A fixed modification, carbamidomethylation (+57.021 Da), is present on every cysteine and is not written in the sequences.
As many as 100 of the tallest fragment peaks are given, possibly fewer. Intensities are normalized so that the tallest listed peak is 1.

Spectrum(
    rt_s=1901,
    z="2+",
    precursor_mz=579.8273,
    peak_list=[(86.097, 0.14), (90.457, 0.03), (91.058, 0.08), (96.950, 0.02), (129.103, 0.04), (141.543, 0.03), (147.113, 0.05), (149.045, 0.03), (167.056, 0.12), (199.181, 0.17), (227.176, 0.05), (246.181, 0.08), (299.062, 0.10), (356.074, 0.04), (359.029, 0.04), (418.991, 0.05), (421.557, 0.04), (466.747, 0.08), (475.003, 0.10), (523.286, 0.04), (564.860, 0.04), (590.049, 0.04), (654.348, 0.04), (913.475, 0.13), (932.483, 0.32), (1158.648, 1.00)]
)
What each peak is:
86.10 → imm(L/I)
129.10 → y1-H2O
147.11 → y1
199.18 → a2
227.18 → b2
246.18 → y2
466.75 → y8^2
523.29 → y9^2
913.48 → b8
932.48 → y8
1158.65 → parent
Candidate peptides: {"LIEQSRGEVK": "90%"}
Mods: none; Calculated mass: 1157.6404 Da; Mass error: -0.3 ppm; Share of listed intensity explained: 73%; Backbone bonds with an ion: 4 of 9; Residues whose order the peaks leave open: E3-E8

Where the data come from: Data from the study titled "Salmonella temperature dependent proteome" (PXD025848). The origin of the sample is Salmonella enterica subsp. enterica serovar Typhimurium str. 14028S. Enzyme: trypsin. Recorded on Q Exactive.